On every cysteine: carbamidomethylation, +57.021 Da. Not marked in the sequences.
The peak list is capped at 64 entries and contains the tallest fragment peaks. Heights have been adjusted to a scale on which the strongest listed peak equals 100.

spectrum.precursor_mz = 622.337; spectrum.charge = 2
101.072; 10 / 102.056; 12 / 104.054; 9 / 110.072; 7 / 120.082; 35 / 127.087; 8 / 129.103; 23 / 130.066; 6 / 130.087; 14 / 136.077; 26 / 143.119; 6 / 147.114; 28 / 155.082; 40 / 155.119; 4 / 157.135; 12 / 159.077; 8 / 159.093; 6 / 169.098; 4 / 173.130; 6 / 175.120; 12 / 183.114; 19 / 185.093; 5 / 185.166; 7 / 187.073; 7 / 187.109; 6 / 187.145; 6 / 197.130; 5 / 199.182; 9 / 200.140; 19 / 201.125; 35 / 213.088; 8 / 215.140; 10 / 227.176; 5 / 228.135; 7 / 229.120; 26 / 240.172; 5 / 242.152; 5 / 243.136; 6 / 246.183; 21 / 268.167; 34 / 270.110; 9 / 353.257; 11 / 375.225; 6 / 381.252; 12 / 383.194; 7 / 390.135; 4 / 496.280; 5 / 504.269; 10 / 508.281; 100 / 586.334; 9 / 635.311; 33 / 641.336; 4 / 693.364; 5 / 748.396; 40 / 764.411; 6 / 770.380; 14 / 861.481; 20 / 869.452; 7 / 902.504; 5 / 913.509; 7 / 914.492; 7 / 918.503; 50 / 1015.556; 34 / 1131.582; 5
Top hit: LDPGLIMEQ[+0.9840]VK
P(correct): 0.99
Modifications: deamidation on Q9 | Formula: C55H94N12O18S | Protein match: Mitochondrial import inner membrane translocase subunit Tim13 (TIMM13, Q9Y5L4) | Order not shown by the fragments: L1-D2
Marked peaks: 102.056 (imm E); 104.054 (imm M); 127.087 (internal-PG-CO); 129.103 (y1-H2O); 130.087 (y1-NH3); 147.114 (y1); 155.082 (internal-PG); 185.093 (internal-DP-CO); 199.182 (internal-LI-CO); 201.125 (a2); 213.088 (internal-DP); 227.176 (internal-LI); 229.120 (b2); 246.183 (y2); 268.167 (internal-PGL); 270.110 (internal-DPG); 375.225 (y3); 381.252 (internal-PGLI); 383.194 (b4); 390.135 (internal-MEQ[+0.9840]); 496.280 (b5); 504.269 (y4); 508.281 (y9^2+); 635.311 (y5); 641.336 (internal-PGLIME); 748.396 (y6); 861.481 (y7); 869.452 (b8); 918.503 (y8); 1015.556 (y9)

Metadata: The sample derives from Homo sapiens. Conditions of this sample: material: saliva; clinical group: healthy; fraction: 5. Digested with trypsin. Note that fragmentation was by HCD.